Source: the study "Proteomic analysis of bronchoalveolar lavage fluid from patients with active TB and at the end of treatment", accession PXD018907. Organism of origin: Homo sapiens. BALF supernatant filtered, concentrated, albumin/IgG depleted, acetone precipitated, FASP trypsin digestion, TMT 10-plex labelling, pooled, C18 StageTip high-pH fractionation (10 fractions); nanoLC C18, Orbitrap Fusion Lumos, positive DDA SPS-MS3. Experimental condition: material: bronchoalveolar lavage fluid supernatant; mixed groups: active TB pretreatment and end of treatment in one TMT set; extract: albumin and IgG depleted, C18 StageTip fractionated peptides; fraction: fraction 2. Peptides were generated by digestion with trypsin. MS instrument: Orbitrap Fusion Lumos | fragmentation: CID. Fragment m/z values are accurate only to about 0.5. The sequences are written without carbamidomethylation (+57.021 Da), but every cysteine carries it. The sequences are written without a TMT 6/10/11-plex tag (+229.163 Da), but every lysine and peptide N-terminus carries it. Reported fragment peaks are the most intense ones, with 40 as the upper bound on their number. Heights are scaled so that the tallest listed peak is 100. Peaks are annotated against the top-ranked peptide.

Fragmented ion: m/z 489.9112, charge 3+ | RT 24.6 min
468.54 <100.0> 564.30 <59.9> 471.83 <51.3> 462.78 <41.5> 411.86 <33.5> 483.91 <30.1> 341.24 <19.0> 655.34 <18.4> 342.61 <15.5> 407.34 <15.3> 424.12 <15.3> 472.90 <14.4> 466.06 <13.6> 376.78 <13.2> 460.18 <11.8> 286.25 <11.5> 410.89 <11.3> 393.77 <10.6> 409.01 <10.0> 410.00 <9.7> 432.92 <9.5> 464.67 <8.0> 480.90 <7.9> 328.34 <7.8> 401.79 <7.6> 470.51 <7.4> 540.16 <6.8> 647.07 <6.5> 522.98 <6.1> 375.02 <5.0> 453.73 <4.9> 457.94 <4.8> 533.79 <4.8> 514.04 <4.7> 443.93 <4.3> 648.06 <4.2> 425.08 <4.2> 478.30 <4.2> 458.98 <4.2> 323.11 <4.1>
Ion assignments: 286.25 [b3(2+) or y2-H2O], 328.34 [y5(2+)], 342.61 [b4(2+)], 407.34 [b5(2+)], 424.12 [b2], 425.08 [b2 isotope], 483.91 [p-H2O(3+)], 522.98 [y8(2+)], 540.16 [y4], 655.34 [y5]
Candidate peptides:
1. GHM(ox)LEN(deam)HVER (0.95)
Formula: C58[13C]4H99N18[15N]O20S
Intensity explained: 21%
From protein: Inter-alpha-trypsin inhibitor heavy chain H1 (ITIH1, P19827)
Stretches of unproven order: G1-H2, M3-L4, H7-R10